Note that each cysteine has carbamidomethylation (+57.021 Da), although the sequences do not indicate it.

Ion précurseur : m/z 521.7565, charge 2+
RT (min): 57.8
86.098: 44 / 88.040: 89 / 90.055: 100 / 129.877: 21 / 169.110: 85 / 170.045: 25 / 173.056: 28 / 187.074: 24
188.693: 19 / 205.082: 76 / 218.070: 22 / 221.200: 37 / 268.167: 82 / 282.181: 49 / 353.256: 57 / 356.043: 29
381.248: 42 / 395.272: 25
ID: VPAILDDGGDA (prob. 0.90)
Molecular formula: C44H71N11O18
Calculated monoisotopic mass: 1041.4979 Da
Precursor mass error: +0.6 ppm
Bonds covered: 4 of 10
Protein: Aspartyl/glutamyl-tRNA(Asn/Gln) amidotransferase subunit C (gatC, Q04M40)
Neutral mass: 1041.498 Da
Order taken from the database: V1-A3, L5-G9
Ions assigned:
| m/z | ion |
|---|---|
| 86.098 | immonium L/I |
| 88.040 | immonium D |
| 90.055 | y1+ |
| 173.056 | internal DG |
| 187.074 | y2-H2O+ |
| 205.082 | y2+ |
| 268.167 | b3+ |
| 282.181 | internal PAI |
| 353.256 | a4+ |
| 381.248 | b4+ |

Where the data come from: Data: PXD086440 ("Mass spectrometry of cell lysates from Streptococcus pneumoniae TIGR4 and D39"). Species in the dataset: Streptococcus pneumoniae TIGR4 and Streptococcus pneumoniae D39. Recorded for this sample: strain: D39; genotype: wild type; material: cell lysate; extract: size-exclusion fractions 4-5, >10 kDa, SDS-PAGE band. Digestion protease: trypsin. Mass spectrometer: Q Exactive HF.